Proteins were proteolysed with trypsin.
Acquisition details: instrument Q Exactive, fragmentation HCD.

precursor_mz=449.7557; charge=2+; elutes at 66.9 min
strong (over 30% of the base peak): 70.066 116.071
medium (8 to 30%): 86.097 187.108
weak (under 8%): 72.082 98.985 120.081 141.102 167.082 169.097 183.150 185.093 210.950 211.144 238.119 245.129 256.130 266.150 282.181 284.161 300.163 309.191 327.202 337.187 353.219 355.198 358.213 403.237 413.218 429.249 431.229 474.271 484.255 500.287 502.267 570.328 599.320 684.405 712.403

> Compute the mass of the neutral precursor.
897.497 Da, from (m/z − 1.00728) × 2.

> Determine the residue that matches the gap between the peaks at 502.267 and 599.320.
The difference is 97.053, which corresponds to proline (P), residue mass 97.053.

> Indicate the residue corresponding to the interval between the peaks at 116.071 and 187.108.
The peaks are 71.037 apart, matching alanine (A) with residue mass 71.037.

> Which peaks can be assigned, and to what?
imm P = 70.066; imm V = 72.082; imm L/I = 86.097; y1 = 116.071; imm F = 120.081; a2 = 141.102; internal-PS-H2O = 167.082; b2 = 169.097; internal-PL-CO = 183.150; internal-PS = 185.093; y2 = 187.108; internal-PL = 211.144; b3-H2O = 238.119; internal-FP = 245.129; b3 = 256.130; internal-PSV-H2O = 266.150; y3-H2O = 282.181; internal-PSV = 284.161; a4 = 327.202; b4-H2O = 337.187; b4 = 355.198; internal-FPL = 358.213; internal-FPLA = 429.249; internal-PSVF = 431.229; a5 = 474.271; b5-H2O = 484.255; b5 = 502.267; b6 = 599.320; a7 = 684.405; b7 = 712.403

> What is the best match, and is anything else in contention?
APSVFPLAP
Assignment confidence: very high

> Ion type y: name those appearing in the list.
y1 and y2.

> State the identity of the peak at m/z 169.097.
The signal at m/z 169.097 corresponds to b2, namely the first 2 residues (AP), charge 1+.

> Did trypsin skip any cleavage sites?
The peptide contains none.

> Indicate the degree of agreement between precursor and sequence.
The m/z calculates to 449.7553, so the error is +0.9 ppm.